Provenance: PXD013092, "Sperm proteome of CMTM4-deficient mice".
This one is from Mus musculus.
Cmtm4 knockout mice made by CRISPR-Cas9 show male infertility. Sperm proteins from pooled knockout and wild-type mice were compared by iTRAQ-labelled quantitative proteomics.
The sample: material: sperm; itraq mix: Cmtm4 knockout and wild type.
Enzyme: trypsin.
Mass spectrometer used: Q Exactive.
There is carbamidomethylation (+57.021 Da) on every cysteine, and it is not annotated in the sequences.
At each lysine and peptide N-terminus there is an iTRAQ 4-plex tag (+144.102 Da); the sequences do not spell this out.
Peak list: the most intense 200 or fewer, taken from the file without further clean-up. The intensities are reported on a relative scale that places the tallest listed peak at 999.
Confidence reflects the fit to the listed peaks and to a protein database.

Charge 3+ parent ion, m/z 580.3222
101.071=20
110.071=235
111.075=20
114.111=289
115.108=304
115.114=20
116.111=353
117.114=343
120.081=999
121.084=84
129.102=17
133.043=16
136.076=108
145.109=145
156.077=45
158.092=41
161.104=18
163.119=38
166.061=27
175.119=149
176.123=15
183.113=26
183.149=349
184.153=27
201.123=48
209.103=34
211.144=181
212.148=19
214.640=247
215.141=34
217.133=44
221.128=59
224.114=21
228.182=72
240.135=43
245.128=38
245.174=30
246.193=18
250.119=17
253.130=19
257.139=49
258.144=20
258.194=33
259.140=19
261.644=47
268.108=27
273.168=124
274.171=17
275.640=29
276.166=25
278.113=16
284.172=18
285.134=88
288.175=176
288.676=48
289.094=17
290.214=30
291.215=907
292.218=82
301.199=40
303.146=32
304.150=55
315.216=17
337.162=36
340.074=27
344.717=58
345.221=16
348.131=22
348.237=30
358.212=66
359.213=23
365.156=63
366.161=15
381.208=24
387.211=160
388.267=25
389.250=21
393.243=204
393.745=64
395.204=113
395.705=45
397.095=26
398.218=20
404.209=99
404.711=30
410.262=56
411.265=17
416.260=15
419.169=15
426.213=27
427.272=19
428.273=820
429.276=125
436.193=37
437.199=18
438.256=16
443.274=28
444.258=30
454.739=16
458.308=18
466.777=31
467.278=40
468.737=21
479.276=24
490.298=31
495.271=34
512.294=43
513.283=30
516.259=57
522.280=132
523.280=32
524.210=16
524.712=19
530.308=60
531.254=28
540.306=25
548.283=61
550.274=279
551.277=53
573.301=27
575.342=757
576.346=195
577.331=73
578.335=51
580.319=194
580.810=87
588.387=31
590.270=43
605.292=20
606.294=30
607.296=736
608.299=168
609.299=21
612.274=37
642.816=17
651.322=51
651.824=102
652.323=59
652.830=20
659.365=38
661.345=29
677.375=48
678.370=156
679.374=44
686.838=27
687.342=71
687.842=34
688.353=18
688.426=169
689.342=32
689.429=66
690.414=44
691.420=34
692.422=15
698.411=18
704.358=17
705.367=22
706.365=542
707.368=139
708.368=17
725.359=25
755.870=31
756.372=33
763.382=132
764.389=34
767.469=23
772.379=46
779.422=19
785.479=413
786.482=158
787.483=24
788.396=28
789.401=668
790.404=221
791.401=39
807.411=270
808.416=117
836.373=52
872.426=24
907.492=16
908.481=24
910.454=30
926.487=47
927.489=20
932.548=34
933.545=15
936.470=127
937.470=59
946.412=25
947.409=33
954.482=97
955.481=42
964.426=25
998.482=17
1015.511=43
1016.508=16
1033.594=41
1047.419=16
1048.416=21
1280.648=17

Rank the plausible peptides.
  QNYGVTFPIFHK (99%)

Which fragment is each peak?
101.071 = immonium Q | 110.071 = immonium H | 111.075 = immonium H M+1 | 114.111 = reporter | 115.108 = reporter | 115.114 = reporter | 116.111 = reporter | 117.114 = reporter | 120.081 = immonium F | 121.084 = immonium F M+1 | 136.076 = immonium Y | 145.109 = tag ion | 183.113 = internal VT-18 | 183.149 = internal PI-28 | 184.153 = internal PI-28 M+1 | 201.123 = internal VT | 211.144 = internal PI | 212.148 = internal PI M+1 | 214.640 = y2(2+) | 215.141 = y2(2+) M+1 | 217.133 = internal FP-28 | 240.135 = internal GVT-18 | 245.128 = internal FP | 245.174 = a1 | 250.119 = internal NY-28 | 257.139 = internal FH-28 | 258.144 = internal GVT | 273.168 = b1 | 274.171 = b1 M+1 | 278.113 = internal NY | 285.134 = internal FH | 288.175 = y3(2+) | 288.676 = y3(2+) M+1 | 291.215 = y1 | 292.218 = y1 M+1 | 344.717 = y4(2+) | 345.221 = y4(2+) M+1 | 358.212 = internal FPI | 359.213 = internal FPI M+1 | 387.211 = b2 | 393.243 = y5(2+) | 393.745 = y5(2+) M+1 | 398.218 = internal IFH | 410.262 = y2-18 | 411.265 = y2-18 M+1 | 428.273 = y2 | 429.276 = y2 M+1 | 466.777 = y6(2+) | 495.271 = internal PIFH | 522.280 = a3 | 523.280 = a3 M+1 | 550.274 = b3 | 551.277 = b3 M+1 | 575.342 = y3 | 576.346 = y3 M+1 | 580.319 = precursor(3+) | 590.270 = b4-17 | 607.296 = b4 | 608.299 = b4 M+1 | 609.299 = b4 M+2 | 678.370 = a5 | 679.374 = a5 M+1 | 688.426 = y4 | 689.342 = b5-17 | 689.429 = y4 M+1 | 706.365 = b5 | 707.368 = b5 M+1 | 708.368 = b5 M+2 | 779.422 = a6 | 785.479 = y5 | 786.482 = y5 M+1 | 787.483 = y5 M+2 | 789.401 = b6-18 | 790.404 = b6-18 M+1 | 791.401 = b6-18 M+2 | 807.411 = b6 | 808.416 = b6 M+1 | 926.487 = a7 | 927.489 = a7 M+1 | 932.548 = y6 | 933.545 = y6 M+1 | 936.470 = b7-18 | 937.470 = b7-18 M+1 | 954.482 = b7 | 955.481 = b7 M+1 | 1033.594 = y7

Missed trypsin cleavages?
No missed cleavages.